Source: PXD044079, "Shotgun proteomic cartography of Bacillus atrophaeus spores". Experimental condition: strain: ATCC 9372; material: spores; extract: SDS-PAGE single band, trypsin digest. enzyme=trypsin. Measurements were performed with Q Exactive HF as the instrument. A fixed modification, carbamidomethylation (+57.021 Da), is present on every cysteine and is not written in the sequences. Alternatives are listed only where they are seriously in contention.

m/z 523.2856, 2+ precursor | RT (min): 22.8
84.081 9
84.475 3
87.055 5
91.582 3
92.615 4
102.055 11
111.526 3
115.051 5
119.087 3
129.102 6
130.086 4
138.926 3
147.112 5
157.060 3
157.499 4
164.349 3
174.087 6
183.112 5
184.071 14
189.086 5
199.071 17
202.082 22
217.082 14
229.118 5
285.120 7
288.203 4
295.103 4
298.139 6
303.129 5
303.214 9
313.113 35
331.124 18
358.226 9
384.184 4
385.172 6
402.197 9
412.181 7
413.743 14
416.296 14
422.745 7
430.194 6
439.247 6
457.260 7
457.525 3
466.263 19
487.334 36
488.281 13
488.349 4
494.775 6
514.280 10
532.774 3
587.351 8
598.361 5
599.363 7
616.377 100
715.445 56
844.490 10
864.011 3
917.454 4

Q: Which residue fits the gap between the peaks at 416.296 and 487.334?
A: The spacing comes out at 71.038. That corresponds to alanine (A), residue mass 71.037.

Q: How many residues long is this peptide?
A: It has 10 residues.

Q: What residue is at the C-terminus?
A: Lysine, K.

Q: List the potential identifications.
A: GGSEVEALRK 0.99

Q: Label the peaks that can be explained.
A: 84.081 (imm. K-17), 87.055 (a2), 102.055 (imm. E), 115.051 (b2), 129.102 (y1-18), 130.086 (y1-17), 147.112 (y1), 174.087 (a3), 184.071 (b3-18), 189.086 (internal SE-28), 199.071 (internal SE-18), 202.082 (b3), 217.082 (internal SE), 229.118 (internal EV), 303.129 (a4), 303.214 (y2), 313.113 (b4-18), 331.124 (b4), 358.226 (y6^2+), 402.197 (a5), 412.181 (b5-18), 413.743 (y7-18^2+), 416.296 (y3), 422.745 (y7^2+), 430.194 (b5), 457.260 (y8-18^2+), 466.263 (y8^2+), 487.334 (y4), 494.775 (y9^2+), 514.280 (p-18^2+), 598.361 (y5-18), 616.377 (y5), 715.445 (y6), 844.490 (y7)